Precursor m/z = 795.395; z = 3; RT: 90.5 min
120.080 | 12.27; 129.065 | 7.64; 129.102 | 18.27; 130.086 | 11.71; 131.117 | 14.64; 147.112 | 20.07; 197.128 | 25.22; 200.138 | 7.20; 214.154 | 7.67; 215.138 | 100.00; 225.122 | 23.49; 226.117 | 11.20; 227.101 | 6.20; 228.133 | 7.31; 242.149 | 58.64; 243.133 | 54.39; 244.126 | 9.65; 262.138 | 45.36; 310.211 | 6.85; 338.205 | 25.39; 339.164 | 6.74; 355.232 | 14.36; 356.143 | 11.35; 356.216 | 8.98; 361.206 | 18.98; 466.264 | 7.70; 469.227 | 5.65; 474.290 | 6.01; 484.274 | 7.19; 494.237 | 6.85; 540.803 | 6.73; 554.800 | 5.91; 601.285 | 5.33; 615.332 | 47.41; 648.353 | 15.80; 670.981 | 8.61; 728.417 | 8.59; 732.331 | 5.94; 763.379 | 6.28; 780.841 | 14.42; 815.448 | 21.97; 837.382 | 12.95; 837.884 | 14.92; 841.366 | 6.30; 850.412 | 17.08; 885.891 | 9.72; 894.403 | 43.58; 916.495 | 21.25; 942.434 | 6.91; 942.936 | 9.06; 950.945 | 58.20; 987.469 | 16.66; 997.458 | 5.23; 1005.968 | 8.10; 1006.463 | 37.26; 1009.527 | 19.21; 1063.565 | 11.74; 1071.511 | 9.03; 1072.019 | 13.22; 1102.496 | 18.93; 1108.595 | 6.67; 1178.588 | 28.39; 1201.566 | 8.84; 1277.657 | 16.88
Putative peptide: EILQLNLN[Ammonia-loss]FDVDHSDSSLVDK
Certainty: 75%
Interpreted peaks: 120.08 F immonium; 129.10 y1-H2O; 130.09 y1-NH3; 147.11 y1; 200.14 internal LN-CO; 214.15 internal LQ-CO; 215.14 a2; 225.12 b2-H2O; 228.13 internal LN; 242.15 internal LQ; 243.13 b2; 244.13 y2-H2O; 262.14 y2; 338.21 b3-H2O; 355.23 internal ILQ; 356.22 b3; 361.21 y3; 466.26 b4-H2O; 474.29 y4; 484.27 b4; 494.24 y9²⁺; 601.29 y11²⁺; 648.35 y6; 732.33 y13²⁺; 763.38 y7; 780.84 y14²⁺; 837.38 y15²⁺; 837.88 y15²⁺ isotope; 850.41 y8; 885.89 y16-NH3²⁺; 894.40 y16²⁺; 942.43 y17-NH3²⁺; 942.94 y17-NH3²⁺ isotope; 950.95 y17²⁺; 987.47 y9; 1005.97 y18-H2O²⁺; 1006.46 y18-NH3²⁺; 1071.51 y19²⁺; 1072.02 y19²⁺ isotope; 1102.50 y10; 1201.57 y11

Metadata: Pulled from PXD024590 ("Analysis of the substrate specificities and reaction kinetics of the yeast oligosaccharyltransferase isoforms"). Derived from Saccharomyces cerevisiae. Sample conditions: strain: BY4742 derivative; material: purified oligosaccharyltransferase complex; genotype: OST3 complex only (ost6 deletion, OST3 overexpression, OST4-1D4 tag); extract: tryptic peptides, EndoH deglycosylated. Digestion was done with trypsin. Acquisition details: instrument Q Exactive, fragmentation HCD.